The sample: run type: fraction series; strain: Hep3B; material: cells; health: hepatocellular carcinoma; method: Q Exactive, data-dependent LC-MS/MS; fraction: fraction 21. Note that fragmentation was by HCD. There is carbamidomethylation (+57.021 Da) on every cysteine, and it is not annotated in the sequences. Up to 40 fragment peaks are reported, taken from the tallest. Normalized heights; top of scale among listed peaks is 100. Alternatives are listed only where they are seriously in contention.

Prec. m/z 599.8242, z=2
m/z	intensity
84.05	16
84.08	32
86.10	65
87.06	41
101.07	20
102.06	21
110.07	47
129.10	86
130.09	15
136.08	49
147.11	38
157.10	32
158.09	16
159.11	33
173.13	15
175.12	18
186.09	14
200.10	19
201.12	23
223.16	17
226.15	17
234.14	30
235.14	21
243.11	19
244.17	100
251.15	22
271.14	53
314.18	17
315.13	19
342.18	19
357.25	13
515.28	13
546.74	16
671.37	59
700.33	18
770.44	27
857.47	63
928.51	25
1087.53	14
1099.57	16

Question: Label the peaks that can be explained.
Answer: 244.17 is y(2) | 129.10 is a(2) | 86.10 is immonium L/I | 857.47 is y(8) | 671.37 is y(6) | 271.14 is b(3) | 87.06 is immonium N | 147.11 is y(1) | 84.08 is immonium K-NH3 | 157.10 is b(2) | 770.44 is y(7) | 928.51 is y(9) | 101.07 is immonium Q | 315.13 is AQD internal | 243.11 is GNA internal | 342.18 is b(4) | 200.10 is AQ internal | 226.15 is y(2)-H2O | 314.18 is a(4) | 84.05 is immonium Q-NH3 | 158.09 is NA-CO internal | 1099.57 is y(11) | 130.09 is y(1)-NH3 | 186.09 is NA internal | 357.25 is y(3)

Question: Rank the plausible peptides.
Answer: VGNASVAQDIPK
Chance of being right: 0.99

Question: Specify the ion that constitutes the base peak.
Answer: Ion: y(2). m/z: 244.17. Corresponds to the last 2 residues (PK), charge 1+.

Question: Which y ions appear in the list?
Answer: y1, y2, y3, y6, y7, y8, y9 and y11.

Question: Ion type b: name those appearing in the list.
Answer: b2, b3 and b4.